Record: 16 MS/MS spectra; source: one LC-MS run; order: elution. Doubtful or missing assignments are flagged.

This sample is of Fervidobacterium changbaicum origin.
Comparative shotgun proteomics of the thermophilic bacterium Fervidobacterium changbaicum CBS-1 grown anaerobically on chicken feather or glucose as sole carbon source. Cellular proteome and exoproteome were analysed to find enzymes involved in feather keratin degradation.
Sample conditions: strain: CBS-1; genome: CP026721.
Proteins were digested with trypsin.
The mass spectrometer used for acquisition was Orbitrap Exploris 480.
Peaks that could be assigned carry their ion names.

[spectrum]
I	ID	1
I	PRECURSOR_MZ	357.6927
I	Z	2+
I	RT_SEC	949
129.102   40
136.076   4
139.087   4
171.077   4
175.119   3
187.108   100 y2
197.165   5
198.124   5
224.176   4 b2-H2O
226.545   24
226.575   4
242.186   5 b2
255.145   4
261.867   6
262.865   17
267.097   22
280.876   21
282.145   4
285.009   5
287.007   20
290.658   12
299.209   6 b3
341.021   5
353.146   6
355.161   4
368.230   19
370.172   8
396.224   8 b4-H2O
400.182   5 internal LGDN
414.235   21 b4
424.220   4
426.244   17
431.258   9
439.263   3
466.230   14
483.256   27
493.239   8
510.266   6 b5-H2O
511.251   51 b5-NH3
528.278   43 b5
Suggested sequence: KLGDNPA
Confidence: 90%
Precursor error: +0.1 ppm
Intensity explained: 43%
Protein match: Rubrerythrin (CBS1_00155, A0ABX5QPG5)
Taxon: Fervidobacterium changbaicum

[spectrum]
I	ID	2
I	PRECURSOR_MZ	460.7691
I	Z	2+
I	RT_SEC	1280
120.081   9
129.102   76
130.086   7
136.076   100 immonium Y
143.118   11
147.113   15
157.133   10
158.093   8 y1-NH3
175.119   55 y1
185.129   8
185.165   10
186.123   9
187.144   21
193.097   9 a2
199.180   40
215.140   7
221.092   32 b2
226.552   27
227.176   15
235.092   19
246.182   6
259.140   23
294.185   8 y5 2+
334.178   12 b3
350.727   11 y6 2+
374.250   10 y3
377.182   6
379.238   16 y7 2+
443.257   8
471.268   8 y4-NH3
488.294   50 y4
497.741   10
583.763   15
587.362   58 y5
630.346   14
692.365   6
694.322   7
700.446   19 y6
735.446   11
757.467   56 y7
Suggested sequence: YGLVNAKR
Confidence: 99%
Precursor error: -0.3 ppm
Intensity explained: 54%
Protein match: Peptidase S8 (CBS1_04240, A0ABX5QRB4)
Taxon: Fervidobacterium changbaicum

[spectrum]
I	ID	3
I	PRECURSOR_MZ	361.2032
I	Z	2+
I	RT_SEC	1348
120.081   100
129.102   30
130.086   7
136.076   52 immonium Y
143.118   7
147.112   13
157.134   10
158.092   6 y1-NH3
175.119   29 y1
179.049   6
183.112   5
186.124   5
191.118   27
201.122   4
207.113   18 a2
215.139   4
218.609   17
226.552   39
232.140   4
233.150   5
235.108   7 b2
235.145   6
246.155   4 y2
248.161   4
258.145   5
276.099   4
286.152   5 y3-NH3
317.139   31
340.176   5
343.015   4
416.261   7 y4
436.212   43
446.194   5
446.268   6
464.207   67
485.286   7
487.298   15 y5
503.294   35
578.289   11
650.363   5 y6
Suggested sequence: AYAIGAR
Confidence: 80%

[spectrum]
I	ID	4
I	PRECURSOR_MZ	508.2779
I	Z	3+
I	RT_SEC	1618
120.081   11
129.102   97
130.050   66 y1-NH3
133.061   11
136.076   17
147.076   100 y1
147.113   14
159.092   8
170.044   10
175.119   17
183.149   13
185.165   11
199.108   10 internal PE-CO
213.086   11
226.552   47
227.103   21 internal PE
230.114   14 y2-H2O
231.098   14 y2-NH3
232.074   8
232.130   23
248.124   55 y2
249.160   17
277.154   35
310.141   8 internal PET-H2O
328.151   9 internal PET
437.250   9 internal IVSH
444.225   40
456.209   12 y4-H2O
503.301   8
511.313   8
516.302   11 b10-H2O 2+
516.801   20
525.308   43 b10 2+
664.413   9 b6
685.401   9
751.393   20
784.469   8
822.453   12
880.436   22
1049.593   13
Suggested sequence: KVIVSHIGTNPETQ
Confidence: 90%
Precursor error: -2.1 ppm
Intensity explained: 43%
Protein match: Acetate CoA-transferase subunit alpha (CBS1_00055, A0ABX5QPI7)
Taxon: Fervidobacterium changbaicum

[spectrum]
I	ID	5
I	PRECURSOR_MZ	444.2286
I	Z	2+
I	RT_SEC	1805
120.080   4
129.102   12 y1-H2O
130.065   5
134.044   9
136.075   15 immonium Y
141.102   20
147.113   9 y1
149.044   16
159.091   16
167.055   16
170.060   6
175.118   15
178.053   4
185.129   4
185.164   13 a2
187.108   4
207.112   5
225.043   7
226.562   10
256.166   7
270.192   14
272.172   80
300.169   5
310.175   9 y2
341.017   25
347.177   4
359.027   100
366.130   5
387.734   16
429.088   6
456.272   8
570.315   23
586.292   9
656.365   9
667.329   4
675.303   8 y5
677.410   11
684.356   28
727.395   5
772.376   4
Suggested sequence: IVSYDYK
Confidence: 60%

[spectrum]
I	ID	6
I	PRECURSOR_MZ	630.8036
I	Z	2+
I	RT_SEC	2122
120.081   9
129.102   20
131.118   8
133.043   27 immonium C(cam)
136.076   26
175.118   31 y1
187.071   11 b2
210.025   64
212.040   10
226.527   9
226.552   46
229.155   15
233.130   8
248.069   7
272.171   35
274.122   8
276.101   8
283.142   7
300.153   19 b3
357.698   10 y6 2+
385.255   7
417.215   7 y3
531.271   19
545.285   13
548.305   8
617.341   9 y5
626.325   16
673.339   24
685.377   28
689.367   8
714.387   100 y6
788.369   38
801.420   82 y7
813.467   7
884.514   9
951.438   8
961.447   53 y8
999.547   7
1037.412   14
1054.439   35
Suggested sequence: ADLC[Carbamidomethyl]SPSLNQR
Confidence: 99%
Precursor error: -0.1 ppm
Intensity explained: 40%
Protein match: PLP-dependent aminotransferase family protein (CBS1_01045, A0ABX5QUP2)
Taxon: Fervidobacterium changbaicum

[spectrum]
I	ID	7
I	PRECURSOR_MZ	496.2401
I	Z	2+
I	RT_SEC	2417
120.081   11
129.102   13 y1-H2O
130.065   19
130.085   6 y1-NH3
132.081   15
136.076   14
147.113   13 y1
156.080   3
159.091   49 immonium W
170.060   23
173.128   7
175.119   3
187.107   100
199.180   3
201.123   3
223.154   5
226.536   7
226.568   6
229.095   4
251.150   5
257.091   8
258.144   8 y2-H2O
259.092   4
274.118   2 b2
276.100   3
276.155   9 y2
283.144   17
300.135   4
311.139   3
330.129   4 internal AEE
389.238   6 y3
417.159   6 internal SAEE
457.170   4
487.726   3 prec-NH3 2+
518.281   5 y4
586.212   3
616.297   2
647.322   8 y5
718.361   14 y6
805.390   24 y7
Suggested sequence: WSAEEIEK
Confidence: 99%
Precursor error: -0.2 ppm
Intensity explained: 38%
Protein match: Aldo/keto reductase (CBS1_02535, A0ABX5QQV1)
Taxon: Fervidobacterium changbaicum

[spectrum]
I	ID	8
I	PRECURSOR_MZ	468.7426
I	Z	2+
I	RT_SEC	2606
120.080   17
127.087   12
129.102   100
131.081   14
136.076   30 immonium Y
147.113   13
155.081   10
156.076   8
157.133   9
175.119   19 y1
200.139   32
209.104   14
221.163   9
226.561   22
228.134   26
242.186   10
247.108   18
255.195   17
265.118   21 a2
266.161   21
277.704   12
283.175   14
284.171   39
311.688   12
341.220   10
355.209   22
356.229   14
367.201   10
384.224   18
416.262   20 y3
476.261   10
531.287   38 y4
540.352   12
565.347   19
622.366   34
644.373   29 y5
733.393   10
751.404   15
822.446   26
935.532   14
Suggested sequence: EYLDQLR
Confidence: 50%
Runners-up: EYLDQIR (50%)
Leucine and isoleucine cannot be told apart here.

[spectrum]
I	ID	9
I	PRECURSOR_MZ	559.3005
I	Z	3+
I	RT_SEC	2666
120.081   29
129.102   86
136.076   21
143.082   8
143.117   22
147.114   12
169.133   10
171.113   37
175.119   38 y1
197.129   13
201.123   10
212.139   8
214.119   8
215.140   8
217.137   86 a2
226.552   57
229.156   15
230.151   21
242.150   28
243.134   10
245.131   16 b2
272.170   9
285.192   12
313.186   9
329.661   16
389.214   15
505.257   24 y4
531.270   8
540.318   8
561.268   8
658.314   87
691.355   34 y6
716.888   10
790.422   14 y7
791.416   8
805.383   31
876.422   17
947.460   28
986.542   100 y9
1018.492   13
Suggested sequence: MIESTKPVVSVC[Carbamidomethyl]AVR
Confidence: 90%
Precursor error: -0.0 ppm
Intensity explained: 32%
Protein match: GTPase (CBS1_02390, A0ABX5QQP5)
Taxon: Fervidobacterium changbaicum

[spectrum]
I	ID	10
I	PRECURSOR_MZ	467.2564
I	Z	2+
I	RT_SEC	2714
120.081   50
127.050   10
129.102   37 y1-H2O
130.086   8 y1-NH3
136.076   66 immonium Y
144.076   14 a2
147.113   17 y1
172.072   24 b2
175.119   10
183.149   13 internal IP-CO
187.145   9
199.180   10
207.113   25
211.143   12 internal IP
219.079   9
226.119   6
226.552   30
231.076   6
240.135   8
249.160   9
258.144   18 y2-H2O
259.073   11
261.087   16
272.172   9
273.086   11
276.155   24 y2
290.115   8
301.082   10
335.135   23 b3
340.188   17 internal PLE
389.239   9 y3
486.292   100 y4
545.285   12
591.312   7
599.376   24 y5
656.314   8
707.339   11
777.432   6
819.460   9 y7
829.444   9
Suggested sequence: NGYIPLEK
Confidence: 99%
Precursor error: +1.6 ppm
Intensity explained: 58%
Protein match: M18 family aminopeptidase (CBS1_02125, A0ABX5QQN0)
Taxon: Fervidobacterium changbaicum

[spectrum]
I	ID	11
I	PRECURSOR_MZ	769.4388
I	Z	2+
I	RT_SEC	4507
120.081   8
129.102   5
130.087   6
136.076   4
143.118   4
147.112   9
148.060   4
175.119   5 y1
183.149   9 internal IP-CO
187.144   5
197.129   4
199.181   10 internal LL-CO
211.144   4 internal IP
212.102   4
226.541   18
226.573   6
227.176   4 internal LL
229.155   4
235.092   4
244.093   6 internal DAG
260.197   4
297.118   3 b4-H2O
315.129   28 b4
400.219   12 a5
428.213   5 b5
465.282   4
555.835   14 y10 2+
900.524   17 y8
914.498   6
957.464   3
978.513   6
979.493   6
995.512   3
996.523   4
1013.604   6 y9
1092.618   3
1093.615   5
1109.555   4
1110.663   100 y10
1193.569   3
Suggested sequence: ADAGIPLGNQTVLLR
Confidence: 90%
Precursor error: +0.4 ppm
Intensity explained: 63%
Protein match: L-lysine 2,3-aminomutase (ablA, A0ABX5QU99)
Taxon: Fervidobacterium changbaicum

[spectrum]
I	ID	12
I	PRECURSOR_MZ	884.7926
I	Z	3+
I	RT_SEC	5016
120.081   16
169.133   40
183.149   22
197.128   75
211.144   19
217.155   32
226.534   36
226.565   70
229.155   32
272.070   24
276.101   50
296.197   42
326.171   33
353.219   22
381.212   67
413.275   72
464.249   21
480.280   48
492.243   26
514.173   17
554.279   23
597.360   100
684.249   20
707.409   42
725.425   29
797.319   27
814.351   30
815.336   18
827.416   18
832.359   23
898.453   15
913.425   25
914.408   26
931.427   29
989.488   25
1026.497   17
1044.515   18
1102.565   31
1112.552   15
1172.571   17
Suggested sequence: no confident match

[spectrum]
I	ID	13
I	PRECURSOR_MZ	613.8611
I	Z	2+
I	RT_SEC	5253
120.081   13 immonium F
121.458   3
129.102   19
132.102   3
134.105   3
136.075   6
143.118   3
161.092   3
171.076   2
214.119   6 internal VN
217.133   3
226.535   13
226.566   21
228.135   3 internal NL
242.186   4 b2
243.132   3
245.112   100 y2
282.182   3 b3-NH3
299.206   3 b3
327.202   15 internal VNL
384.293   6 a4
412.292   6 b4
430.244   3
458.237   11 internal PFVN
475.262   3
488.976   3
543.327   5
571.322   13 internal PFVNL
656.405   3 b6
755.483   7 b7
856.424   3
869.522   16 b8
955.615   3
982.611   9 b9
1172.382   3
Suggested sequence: LKGIPFVNLPE
Confidence: 99%
Precursor error: +0.5 ppm
Intensity explained: 68%
Protein match: 4Fe-4S dicluster domain-containing protein (CBS1_09600, A0ABX5QU33)
Taxon: Fervidobacterium changbaicum

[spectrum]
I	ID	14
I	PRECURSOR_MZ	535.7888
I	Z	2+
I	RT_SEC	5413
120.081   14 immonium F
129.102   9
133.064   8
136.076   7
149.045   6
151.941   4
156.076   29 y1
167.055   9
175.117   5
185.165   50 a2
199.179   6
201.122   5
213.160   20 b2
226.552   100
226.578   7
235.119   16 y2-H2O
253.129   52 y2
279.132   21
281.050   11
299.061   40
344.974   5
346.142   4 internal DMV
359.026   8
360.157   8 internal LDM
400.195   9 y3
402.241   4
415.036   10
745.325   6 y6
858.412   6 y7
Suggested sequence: VILDMVFPH
Confidence: 99%
Precursor error: +0.0 ppm
Intensity explained: 45%
Protein match: pullulanase (pulA, A0ABX5QSC7)
Taxon: Fervidobacterium changbaicum

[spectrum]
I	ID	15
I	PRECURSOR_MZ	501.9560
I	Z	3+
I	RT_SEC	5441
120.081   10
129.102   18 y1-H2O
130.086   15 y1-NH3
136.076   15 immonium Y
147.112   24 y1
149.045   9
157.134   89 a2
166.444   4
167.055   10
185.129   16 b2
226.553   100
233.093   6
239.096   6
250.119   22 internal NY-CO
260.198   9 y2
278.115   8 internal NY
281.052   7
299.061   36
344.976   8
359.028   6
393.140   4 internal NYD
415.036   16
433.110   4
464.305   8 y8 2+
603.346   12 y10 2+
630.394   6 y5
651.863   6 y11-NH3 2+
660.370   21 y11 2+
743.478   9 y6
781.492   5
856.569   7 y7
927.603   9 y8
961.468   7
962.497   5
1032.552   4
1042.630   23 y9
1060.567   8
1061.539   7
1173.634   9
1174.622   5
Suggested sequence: AINYDALIRDVLK
Confidence: 99%
Precursor error: +0.3 ppm
Intensity explained: 54%
Protein match: ABC transporter substrate-binding protein (CBS1_09695, A0ABX5QTY2)
Taxon: Fervidobacterium changbaicum

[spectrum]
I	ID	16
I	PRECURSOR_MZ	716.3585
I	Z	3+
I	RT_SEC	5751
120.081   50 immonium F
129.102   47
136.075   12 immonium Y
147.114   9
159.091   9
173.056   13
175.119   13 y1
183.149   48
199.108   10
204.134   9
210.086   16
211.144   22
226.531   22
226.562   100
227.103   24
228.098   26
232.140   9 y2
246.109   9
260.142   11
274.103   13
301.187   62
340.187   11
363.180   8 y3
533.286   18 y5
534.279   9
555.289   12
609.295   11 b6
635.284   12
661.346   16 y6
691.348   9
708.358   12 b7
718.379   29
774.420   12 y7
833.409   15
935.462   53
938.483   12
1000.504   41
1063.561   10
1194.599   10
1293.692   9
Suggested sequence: DIGSHVVYEFPELQGIMGR
Confidence: 90%
Precursor error: +0.9 ppm
Intensity explained: 19%
Protein match: Glycine--tRNA ligase beta subunit (glyS, A0ABX5QR21)
Taxon: Fervidobacterium changbaicum